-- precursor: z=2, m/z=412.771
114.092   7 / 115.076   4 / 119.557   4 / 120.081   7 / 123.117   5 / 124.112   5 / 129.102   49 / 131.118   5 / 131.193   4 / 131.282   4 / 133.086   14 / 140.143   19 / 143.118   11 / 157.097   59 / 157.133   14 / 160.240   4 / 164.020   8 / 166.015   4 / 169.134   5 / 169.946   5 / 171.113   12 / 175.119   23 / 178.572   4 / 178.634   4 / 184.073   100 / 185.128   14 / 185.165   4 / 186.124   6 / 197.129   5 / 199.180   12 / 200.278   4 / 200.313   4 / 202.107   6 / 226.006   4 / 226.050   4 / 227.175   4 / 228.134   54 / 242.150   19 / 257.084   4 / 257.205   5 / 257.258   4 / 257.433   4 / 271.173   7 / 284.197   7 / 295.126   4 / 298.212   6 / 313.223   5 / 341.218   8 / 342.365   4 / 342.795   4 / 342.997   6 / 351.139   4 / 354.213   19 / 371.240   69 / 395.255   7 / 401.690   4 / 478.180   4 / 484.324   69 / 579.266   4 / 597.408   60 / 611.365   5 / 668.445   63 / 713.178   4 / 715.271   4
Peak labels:
m/z 371.240: y3+
m/z 484.324: y4+
m/z 668.445: y6+
m/z 597.408: y5+
m/z 157.097: b1+
m/z 228.134: b2+
m/z 129.102: a1+
m/z 175.119: y1+
m/z 354.213: y3-NH3+
m/z 157.133: int(AI-CO)
m/z 185.128: int(AI)
m/z 199.180: int(II-CO)
m/z 341.218: b3+
m/z 298.212: int(AII)
m/z 313.223: a3+
m/z 197.129: int(PV)
m/z 169.134: int(PV-CO)
m/z 227.175: int(II)
Peptide: [Carbamyl]-LAIIPVR
P(correct): 0.90
PTMs: carbamylation on the N-terminus | Elemental formula: C38H69N11O9 | Intensity explained: 60% | Bond coverage: 5 of 6 | Measured neutral mass: 823.527 Da | Order taken from the database: P5-V6

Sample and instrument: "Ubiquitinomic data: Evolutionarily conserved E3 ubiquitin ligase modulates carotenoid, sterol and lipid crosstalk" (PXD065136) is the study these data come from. The sample was prepared from Phaffia rhodozyma. Recorded for this sample: strain: CBS 6938; material: cells; time: 12 h culture; extract: K-ε-GG ubiquitin remnant peptide enrichment. The proteins underwent trypsin digestion. Instrument: Q Exactive HF-X (fragmentation by HCD).